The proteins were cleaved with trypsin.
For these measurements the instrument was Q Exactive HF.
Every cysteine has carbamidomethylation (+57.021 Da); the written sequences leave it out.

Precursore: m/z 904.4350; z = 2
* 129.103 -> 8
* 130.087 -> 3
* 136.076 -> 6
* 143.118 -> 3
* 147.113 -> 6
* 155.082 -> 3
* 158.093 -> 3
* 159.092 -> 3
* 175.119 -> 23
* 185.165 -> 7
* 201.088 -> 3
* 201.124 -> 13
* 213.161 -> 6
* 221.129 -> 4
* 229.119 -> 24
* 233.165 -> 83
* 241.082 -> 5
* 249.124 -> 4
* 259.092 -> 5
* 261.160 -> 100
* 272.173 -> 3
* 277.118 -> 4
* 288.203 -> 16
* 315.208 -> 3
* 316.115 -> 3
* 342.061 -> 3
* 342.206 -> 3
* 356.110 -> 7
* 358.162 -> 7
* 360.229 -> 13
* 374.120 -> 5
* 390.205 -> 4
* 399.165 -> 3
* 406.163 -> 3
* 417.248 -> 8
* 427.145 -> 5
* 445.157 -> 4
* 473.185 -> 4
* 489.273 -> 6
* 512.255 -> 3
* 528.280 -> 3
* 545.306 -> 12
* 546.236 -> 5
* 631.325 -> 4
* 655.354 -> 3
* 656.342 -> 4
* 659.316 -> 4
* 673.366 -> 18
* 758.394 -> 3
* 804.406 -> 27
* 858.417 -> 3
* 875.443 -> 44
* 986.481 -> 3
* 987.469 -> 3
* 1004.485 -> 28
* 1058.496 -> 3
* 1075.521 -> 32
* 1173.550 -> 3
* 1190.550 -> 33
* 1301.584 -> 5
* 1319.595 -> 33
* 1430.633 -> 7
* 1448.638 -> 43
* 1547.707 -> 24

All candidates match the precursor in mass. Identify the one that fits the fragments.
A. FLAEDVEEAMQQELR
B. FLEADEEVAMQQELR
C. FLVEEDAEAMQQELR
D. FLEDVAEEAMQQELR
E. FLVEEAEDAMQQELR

Answer: C, FLVEEDAEAMQQELR. b and y ions matched to peaks: 10 for A, 10 for B, 16 for C, 11 for D and 14 for E.

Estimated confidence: 99%
Assigned peaks:
y1	175.119
y2	288.203
y3	417.248
y4	545.306
y5	673.366
y6	804.406
y7	875.443
y8	1004.485
y9	1075.521
y10	1190.550
y11	1319.595
y12	1448.638
y13	1547.707
b2	261.160
b3	360.229
b4	489.273
y1-NH3	158.093
y4-NH3	528.280
y5-H2O	655.354
y5-NH3	656.342
y7-NH3	858.417
y8-H2O	986.481
y8-NH3	987.469
y9-NH3	1058.496
y11-H2O	1301.584
y12-H2O	1430.633
a2	233.165
internal-LV-CO	185.165
internal-AE	201.088
internal-VE-CO	201.124
internal-LV	213.161
internal-VE	229.119
internal-EE-H2O	241.082
internal-EE	259.092
internal-EDA	316.115
internal-LVE	342.206
internal-EED-H2O	356.110
internal-VEE	358.162
internal-EED	374.120
internal-EEDA	445.157